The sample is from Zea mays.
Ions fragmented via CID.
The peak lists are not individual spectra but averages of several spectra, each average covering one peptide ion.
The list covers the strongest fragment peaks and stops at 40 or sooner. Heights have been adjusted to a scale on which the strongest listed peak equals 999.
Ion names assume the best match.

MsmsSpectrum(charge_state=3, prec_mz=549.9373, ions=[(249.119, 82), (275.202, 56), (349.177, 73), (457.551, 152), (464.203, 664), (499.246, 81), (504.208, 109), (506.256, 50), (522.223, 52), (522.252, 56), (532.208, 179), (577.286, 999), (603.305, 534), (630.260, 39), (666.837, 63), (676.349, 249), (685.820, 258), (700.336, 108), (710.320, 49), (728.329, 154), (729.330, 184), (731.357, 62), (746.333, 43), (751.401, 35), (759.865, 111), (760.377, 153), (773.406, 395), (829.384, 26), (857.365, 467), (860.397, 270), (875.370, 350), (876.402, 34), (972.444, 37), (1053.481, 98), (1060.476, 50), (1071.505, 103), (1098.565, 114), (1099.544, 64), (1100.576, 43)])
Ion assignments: 349.177: y3 | 464.203: y4 | 532.208: b5-H2O | 577.286: y5 | 666.837: y12(2+) | 676.349: y6 | 728.329: b7-H2O | 731.357: y13(2+) | 746.333: b7 | 759.865: y14(2+) | 760.377: y14(2+) isotope | 773.406: y7 | 857.365: b8-H2O | 875.370: b8 | 972.444: b9 | 1053.481: b10-H2O | 1071.505: b10 | 1098.565: y10
Suggested sequence: EGEPHPVEPVIDSSR, 0.99
Chemical formula: C70H110N20O26
Calculated mass: 1646.7900 Da
Matched intensity: 65%
Backbone bonds with an ion: 10 of 14
Order not shown by the fragments: P4-H5, P6-V7, S13-R15